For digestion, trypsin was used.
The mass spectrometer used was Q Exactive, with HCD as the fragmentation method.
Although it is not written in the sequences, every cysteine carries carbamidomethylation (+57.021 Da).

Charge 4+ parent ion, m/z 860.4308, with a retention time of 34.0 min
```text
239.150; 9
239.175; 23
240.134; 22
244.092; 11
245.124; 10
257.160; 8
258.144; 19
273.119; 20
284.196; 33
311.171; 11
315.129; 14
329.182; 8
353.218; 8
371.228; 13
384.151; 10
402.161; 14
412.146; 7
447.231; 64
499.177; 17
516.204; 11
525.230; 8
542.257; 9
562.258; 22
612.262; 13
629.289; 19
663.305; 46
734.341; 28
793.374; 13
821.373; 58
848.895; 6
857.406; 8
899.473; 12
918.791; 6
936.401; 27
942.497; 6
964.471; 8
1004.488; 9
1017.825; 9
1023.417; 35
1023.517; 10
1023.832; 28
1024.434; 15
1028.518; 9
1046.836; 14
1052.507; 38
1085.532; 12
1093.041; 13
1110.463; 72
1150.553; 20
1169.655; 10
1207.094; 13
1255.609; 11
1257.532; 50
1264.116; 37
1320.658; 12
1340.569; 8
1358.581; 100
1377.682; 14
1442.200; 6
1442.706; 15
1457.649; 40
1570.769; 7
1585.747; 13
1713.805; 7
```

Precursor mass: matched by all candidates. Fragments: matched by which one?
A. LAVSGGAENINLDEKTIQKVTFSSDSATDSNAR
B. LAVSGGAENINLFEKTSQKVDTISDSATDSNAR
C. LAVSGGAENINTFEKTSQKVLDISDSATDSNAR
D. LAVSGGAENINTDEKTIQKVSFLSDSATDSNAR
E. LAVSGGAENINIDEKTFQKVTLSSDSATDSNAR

A, i.e. LAVSGGAENINLDEKTIQKVTFSSDSATDSNAR. The number of matched b and y ions is 29 for A, 20 for B, 19 for C, 19 for D and 24 for E.

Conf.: 0.99
Annotated peaks: [(240.134, "int. EK-H2O"), (244.092, "int. EN"), (257.160, "int. QK"), (258.144, "int. EK"), (273.119, "y5-NH3++"), (284.196, "b3+"), (315.129, "int. AEN"), (353.218, "b4-H2O+"), (371.228, "b4+"), (447.231, "y4+"), (562.258, "y5+"), (663.305, "y6+"), (734.341, "y7+"), (793.374, "y15++"), (821.373, "y8+"), (848.895, "y16-NH3++"), (857.406, "y16++"), (918.791, "y25+++"), (936.401, "y9+"), (964.471, "y18++"), (1004.488, "y28+++"), (1028.518, "y19++"), (1052.507, "y30+++"), (1085.532, "y31+++"), (1093.041, "y20++"), (1110.463, "y11+"), (1150.553, "y21++"), (1207.094, "y22++"), (1255.609, "y23-NH3++"), (1257.532, "y12+"), (1264.116, "y23++"), (1320.658, "y24++"), (1340.569, "y13-H2O+"), (1358.581, "y13+"), (1377.682, "y25++"), (1442.200, "y26++"), (1442.706, "y26++ 13C"), (1457.649, "y14+"), (1585.747, "y15+"), (1713.805, "y16+")]